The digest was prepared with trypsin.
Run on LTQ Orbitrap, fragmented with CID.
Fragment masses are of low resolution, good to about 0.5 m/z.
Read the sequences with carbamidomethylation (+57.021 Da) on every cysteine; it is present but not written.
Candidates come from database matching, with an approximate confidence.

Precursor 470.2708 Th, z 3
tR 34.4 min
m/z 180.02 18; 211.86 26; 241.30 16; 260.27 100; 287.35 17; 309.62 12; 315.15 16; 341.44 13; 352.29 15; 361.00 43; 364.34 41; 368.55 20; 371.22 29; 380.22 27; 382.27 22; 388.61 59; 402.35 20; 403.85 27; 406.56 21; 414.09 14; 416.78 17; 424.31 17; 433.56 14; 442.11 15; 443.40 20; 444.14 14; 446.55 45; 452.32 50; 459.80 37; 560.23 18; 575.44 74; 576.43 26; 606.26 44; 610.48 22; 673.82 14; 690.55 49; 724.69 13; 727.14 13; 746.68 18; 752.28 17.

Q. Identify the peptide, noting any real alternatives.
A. {"ILHLVNLCADLK": "98%"}

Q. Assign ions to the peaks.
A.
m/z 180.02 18 ?; 211.86 26 ?; 241.30 16 ?; 260.27 100 y2; 287.35 17 ?; 309.62 12 ?; 315.15 16 ?; 341.44 13 ?; 352.29 15 ?; 361.00 43 ?; 364.34 41 b3; 368.55 20 ?; 371.22 29 ?; 380.22 27 ?; 382.27 22 ?; 388.61 59 ?; 402.35 20 b7++; 403.85 27 ?; 406.56 21 ?; 414.09 14 ?; 416.78 17 ?; 424.31 17 ?; 433.56 14 ?; 442.11 15 ?; 443.40 20 ?; 444.14 14 ?; 446.55 45 ?; 452.32 50 ?; 459.80 37 ?; 560.23 18 ?; 575.44 74 b10++; 576.43 26 ?; 606.26 44 y5; 610.48 22 ?; 673.82 14 ?; 690.55 49 b6; 724.69 13 ?; 727.14 13 ?; 746.68 18 ?; 752.28 17 ?.

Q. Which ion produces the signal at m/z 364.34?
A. The signal at m/z 364.34 is annotated b3: the first 3 residues (ILH), charge 1+.

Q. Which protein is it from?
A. Carbon monoxide dehydrogenase (cooS, A0A5D0WUD3, Acetobacterium wieringae), residues 530 to 541.

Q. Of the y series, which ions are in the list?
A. y2 and y5.